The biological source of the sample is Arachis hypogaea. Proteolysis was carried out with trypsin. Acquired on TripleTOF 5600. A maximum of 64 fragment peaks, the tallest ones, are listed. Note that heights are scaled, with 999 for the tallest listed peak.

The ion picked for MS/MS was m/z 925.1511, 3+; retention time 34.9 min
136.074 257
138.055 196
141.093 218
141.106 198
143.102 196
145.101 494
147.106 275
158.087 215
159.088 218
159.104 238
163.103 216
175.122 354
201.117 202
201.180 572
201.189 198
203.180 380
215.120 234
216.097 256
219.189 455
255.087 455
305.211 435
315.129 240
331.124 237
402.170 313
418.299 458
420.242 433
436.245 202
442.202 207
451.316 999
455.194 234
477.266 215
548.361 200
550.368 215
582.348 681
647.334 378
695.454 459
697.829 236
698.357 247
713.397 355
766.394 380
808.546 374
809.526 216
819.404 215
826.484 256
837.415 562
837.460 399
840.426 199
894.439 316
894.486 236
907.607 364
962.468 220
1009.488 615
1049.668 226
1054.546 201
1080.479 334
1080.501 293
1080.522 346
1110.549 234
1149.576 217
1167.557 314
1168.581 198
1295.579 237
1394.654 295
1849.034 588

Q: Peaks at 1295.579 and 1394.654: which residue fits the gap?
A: gap=99.075; residue=valine (V); residue mass=99.068

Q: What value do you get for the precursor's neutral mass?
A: 2772.431 Da; that is (m/z − 1.00728) times 3.

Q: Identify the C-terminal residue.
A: Lysine, written K.

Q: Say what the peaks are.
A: y1 451.316; y2 582.348; y3 695.454; y5 907.607; y7 1049.668; b1 420.242; b2 477.266; b5 766.394; b6 837.415; b7 894.439; b8 1009.488; b9 1080.501; b10 1167.557; b11 1295.579; b12 1394.654; b4-H2O 647.334; b6-H2O 819.404; int AGN(deam)A 315.129; int GN(deam)AS 331.124; tag ion 305.211

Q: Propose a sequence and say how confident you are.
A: (itraq8)-DGSTTAGN(deam)ASQVSDGAAAVLLMK(itraq8) [almost certain]

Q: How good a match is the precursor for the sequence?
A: m/z (calc) = 925.1548; error = -4.0 ppm.

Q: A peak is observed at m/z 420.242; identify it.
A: That's b1 at m/z 420.242, in other words the first residue (D), charge 1+.

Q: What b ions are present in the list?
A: b1, b2, b5, b6, b7, b8, b9, b10, b11 and b12.

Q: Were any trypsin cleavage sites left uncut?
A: No site was missed.